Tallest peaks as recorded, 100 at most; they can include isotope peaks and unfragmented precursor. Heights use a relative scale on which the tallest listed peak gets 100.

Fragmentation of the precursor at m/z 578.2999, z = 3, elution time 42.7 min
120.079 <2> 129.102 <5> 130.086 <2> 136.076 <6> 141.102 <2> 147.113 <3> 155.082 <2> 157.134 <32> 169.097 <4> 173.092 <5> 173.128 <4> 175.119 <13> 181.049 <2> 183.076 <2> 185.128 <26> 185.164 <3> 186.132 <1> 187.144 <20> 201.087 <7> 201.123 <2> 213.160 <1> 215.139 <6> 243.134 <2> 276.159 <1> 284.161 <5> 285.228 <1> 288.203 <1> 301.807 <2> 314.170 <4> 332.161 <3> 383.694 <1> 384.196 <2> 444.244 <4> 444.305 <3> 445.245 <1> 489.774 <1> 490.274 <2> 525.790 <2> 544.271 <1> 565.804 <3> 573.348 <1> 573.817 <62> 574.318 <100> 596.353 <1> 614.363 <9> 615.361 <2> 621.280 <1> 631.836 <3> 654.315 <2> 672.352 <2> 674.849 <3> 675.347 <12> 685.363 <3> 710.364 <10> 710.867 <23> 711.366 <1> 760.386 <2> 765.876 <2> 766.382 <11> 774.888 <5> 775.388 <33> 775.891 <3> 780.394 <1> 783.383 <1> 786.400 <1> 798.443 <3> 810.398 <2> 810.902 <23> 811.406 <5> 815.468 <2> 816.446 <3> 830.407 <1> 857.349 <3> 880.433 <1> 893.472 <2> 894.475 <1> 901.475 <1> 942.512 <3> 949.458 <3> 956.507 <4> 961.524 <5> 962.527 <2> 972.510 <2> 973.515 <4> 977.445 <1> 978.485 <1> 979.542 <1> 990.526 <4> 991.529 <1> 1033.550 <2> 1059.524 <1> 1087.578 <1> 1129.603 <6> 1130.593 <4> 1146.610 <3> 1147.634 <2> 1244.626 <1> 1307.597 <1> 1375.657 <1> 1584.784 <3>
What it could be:
* LAEASDPAYLEEIRR (99%)
Molecular formula: C75H121N21O26; Monoisotopic mass: 1731.8792 Da; Precursor mass error: -0.7 ppm; Bond coverage: 10 of 14; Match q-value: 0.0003; Protein: Nuclear segregation protein (SMACR_01685, A0A8S9A1Y0); Organism: Sordaria macrospora; Termini: one end was not made by the enzyme
Assignments: [(175.119, "y1+"), (444.305, "y3+"), (573.348, "y4+"), (815.468, "y6+"), (489.774, "y7++"), (1146.610, "y9+"), (573.817, "y9++"), (674.849, "y11++"), (710.364, "y12++"), (774.888, "y13++"), (810.398, "y14++"), (185.128, "b2+"), (314.170, "b3+"), (685.363, "y5-NH3+"), (798.443, "y6-NH3+"), (961.524, "y7-NH3+"), (1129.603, "y9-NH3+"), (1244.626, "y10-NH3+"), (765.876, "y13-H2O++"), (766.382, "y13-NH3++"), (157.134, "a2+"), (332.161, "PAY internal"), (445.245, "PAYL internal"), (136.076, "imm(Y)"), (186.132, "b2+ 13C"), (962.527, "y7-NH3+ 13C")]

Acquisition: organism=Sordaria macrospora. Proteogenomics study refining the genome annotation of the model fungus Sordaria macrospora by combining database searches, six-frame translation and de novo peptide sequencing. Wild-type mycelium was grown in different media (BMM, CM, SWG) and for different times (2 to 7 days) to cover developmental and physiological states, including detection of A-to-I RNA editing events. Sample details: strain: R19027 (wild type); genotype: wild type; genome: PRJNA391581; material: mycelium; time: 7 days; medium: BMM liquid medium; method: trypsin digestion, pH 8. Protease used: trypsin.